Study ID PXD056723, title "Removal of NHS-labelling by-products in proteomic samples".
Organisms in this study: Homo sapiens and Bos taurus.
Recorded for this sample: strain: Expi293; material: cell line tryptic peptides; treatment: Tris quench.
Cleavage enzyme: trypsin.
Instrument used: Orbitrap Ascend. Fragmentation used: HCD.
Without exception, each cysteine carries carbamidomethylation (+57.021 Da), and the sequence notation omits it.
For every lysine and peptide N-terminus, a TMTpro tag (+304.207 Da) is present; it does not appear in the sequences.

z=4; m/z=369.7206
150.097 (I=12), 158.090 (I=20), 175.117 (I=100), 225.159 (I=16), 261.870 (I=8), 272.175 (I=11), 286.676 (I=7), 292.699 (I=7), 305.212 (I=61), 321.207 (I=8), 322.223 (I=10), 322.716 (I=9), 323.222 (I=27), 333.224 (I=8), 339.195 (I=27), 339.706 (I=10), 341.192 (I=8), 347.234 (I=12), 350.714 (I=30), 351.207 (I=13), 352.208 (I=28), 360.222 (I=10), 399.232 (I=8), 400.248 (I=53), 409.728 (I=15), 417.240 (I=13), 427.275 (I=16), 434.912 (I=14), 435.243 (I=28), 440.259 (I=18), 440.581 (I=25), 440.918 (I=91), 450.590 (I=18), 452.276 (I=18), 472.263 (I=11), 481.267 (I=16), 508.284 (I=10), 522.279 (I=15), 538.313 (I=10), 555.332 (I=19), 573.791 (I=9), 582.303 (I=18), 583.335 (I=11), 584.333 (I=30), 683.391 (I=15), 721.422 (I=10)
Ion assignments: y1 = 175.117, y7 2+ = 350.714, y8 2+ = 400.248, y10 2+ = 508.284, b3 2+ = 339.195, b5 2+ = 417.240, b7 2+ = 481.267, y1-NH3 = 158.090, y3-NH3 = 427.275, y5-NH3 = 555.332, y7-NH3 = 683.391, b7-H2O 2+ = 472.263, cleaved tag = 305.212
Shortlist: {"RTDVGAGALRR": "99%"}
PTMs: only the fixed ones
Mass error: -8.1 ppm
Share of listed intensity explained: 42%
Bonds covered: 6 of 10
Protein match: TP53-binding protein 1 (TP53BP1, Q12888)
Position in protein: 1449-1459
Precursor neutral mass: 1474.853 Da
Stretches of unproven order: T2-D3, A6-G7, A8-R10